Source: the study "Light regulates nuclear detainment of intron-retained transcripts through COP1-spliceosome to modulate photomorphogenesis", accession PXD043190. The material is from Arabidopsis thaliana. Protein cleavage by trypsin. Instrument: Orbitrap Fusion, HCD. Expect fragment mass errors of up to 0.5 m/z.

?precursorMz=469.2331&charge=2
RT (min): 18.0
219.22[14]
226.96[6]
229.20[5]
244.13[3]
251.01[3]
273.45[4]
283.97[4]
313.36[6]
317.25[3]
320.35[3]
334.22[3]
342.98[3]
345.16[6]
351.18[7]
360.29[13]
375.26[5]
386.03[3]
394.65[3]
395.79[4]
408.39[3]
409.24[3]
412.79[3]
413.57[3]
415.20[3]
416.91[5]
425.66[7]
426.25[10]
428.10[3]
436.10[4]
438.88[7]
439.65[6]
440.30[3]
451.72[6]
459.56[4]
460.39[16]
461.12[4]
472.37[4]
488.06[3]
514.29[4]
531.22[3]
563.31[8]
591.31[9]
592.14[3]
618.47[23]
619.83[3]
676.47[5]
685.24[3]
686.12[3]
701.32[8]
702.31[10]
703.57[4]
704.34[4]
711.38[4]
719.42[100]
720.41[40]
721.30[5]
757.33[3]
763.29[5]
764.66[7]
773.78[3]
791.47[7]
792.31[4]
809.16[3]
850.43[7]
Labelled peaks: y3 375.26, y5 618.47, y6 719.42, y6^2+ 360.29, y7 850.43, b2 219.22, b5 563.31, b7 791.47, y6-H2O 701.32, y6-NH3 702.31, p-H2O^2+ 460.39, y6 M+1 720.41, b7 M+1 792.31
Top hit: SMTSRPMK
Chance of being right: 0.99
Close rivals: none found
Formula: C37H68N12O12S2
Monoisotopic mass: 936.4521 Da
Mass error: -0.5 ppm
Intensity explained: 54%
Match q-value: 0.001
Specificity: one end was not made by the enzyme